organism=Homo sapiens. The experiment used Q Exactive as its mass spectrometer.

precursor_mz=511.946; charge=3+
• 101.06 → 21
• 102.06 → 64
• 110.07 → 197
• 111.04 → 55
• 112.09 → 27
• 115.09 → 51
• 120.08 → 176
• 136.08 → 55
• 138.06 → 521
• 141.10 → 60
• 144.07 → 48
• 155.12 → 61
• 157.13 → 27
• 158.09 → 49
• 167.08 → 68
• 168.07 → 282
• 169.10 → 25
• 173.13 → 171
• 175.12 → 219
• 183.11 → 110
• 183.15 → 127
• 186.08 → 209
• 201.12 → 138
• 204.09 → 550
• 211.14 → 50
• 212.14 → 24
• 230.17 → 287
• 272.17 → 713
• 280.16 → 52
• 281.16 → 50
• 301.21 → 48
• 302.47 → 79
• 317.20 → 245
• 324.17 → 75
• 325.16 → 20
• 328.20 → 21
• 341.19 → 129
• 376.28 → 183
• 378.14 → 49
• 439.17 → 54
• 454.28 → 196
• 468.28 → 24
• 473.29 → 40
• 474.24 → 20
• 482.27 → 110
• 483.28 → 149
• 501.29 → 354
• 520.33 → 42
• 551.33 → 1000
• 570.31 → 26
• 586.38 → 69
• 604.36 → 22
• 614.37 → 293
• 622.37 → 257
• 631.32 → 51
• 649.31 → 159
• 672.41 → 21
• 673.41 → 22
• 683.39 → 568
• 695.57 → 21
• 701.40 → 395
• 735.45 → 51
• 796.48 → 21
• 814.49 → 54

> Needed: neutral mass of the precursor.
In daltons, 1532.816, from (m/z − 1.00728) × 3.

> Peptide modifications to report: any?
Yes - a TMT 6/10/11-plex tag on the N-terminus and phosphorylation on S10.

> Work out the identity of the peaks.
112.09 -> imm(R-NH3) | 141.10 -> internal AP-CO | 158.09 -> y(1)-NH3 | 169.10 -> internal AP | 173.13 -> internal SL-CO | 175.12 -> y(1) | 183.11 -> internal SL-H2O | 183.15 -> internal PL-CO | 201.12 -> internal SL | 211.14 -> internal PL | 230.17 -> intact tag | 272.17 -> y(2) | 317.20 -> b(1) | 325.16 -> y(5)^2 | 341.19 -> y(3)-H3PO4 | 378.14 -> internal PLS(ph) | 439.17 -> y(3) | 454.28 -> y(4)-H3PO4 | 473.29 -> a(3) | 483.28 -> b(3)-H2O | 501.29 -> b(3) | 551.33 -> y(5)-H3PO4 | 586.38 -> a(4) | 614.37 -> b(4) | 622.37 -> y(6)-H3PO4 | 649.31 -> y(5) | 673.41 -> a(5) | 683.39 -> b(5)-H2O | 701.40 -> b(5) | 735.45 -> y(7)-H3PO4 | 796.48 -> b(6)-H2O | 814.49 -> b(6)

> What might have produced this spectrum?
(tmt)-SPSLSLAPLS(ph)PR
ID confidence: high

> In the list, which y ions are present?
y1, y2, y3 and y5.

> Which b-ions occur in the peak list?
b1, b3, b4, b5 and b6.

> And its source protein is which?
Connector enhancer of kinase suppressor of ras 1 (CNKSR1, Q969H4), residues 305 to 316.

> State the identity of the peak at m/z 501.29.
The peak at m/z 501.29 is the ion b(3), which here means the first 3 residues (SPS), charge 1+.